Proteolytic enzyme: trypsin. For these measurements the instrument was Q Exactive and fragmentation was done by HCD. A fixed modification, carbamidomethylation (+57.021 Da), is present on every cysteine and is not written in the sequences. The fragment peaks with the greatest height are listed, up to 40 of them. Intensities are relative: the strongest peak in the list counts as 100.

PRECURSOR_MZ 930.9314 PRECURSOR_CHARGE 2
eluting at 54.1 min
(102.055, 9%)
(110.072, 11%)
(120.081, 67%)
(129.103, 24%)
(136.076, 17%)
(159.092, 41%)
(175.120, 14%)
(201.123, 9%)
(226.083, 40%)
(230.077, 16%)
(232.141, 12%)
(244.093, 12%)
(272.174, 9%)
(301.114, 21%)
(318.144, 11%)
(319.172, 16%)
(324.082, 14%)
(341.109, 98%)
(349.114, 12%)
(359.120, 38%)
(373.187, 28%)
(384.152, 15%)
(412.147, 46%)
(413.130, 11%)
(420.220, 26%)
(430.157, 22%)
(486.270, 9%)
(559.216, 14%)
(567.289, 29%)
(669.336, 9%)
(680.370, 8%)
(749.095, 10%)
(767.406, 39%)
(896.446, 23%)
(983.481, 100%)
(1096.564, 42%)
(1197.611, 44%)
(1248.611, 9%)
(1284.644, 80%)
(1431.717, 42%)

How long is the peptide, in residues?
17 amino acid residues.

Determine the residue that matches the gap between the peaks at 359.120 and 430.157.
The residue mass of alanine (A) is 71.037, which matches the gap of 71.037.

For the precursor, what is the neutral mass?
1859.848 Da, i.e. (m/z − 1.00728) × 2.

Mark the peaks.
983.481  y(9)
341.109  b(3)-H2O
1284.644  y(12)
120.081  F immonium
412.147  b(4)-H2O
1197.611  y(11)
1096.564  y(10)
1431.717  y(13)
226.083  b(2)-H2O
767.406  y(7)
359.120  b(3)
567.289  y(5)
420.220  y(4)
896.446  y(8)
430.157  b(4)
301.114  internal NDA
319.172  y(3)
230.077  internal ND
175.120  y(1)
559.216  b(5)-H2O
232.141  y(2)
244.093  b(2)
413.130  b(4)-NH3
102.055  a(1)
201.123  internal IS
680.370  y(6)

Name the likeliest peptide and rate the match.
1. ENDAFSTISESLFTSGR	0.99

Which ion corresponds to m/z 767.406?
The signal at m/z 767.406 is annotated y(7): the last 7 residues (SLFTSGR), charge 1+.

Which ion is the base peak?
m/z 983.481 is y(9): the last 9 residues (SESLFTSGR), charge 1+.